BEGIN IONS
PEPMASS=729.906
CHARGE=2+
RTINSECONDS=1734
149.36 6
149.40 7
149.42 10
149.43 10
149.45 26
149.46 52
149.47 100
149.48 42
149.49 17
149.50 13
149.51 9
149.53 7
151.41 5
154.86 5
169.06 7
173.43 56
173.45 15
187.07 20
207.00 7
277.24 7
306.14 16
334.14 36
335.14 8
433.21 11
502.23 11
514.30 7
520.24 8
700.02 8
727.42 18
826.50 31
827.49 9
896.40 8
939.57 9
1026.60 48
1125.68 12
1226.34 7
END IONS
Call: [Acetyl]-SGFVSIVGRPNVGK [0.85]; none of these [0.15]
Modified residues: acetylation on the N-terminus | Chemical formula: C65H107N19O19 | Calculated monoisotopic mass: 1457.7991 Da | Share of listed intensity explained: 35% | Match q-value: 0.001 | Protein: GTPase Era (era, Q182C3) | Observed mass: 1457.797 Da | Stretches of unproven order: S1-G2, G8-R9, P10-K14
Peaks accounted for: 169.06 is b2-H2O | 187.07 is b2 | 306.14 is a3 | 334.14 is b3 | 433.21 is b4 | 502.23 is b5-H2O | 514.30 is y5 | 520.24 is b5 | 727.42 is y7 | 826.50 is y8 | 939.57 is y9 | 1026.60 is y10 | 1125.68 is y11

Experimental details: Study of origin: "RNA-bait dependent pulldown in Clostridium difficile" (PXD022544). The sample material stems from Clostridioides difficile 630. The sample: strain: 630; material: cell lysate; extract: RNA-bait pull-down eluate (streptavidin beads). Cleavage enzyme: trypsin. Data were collected with HCD fragmentation on Orbitrap Fusion.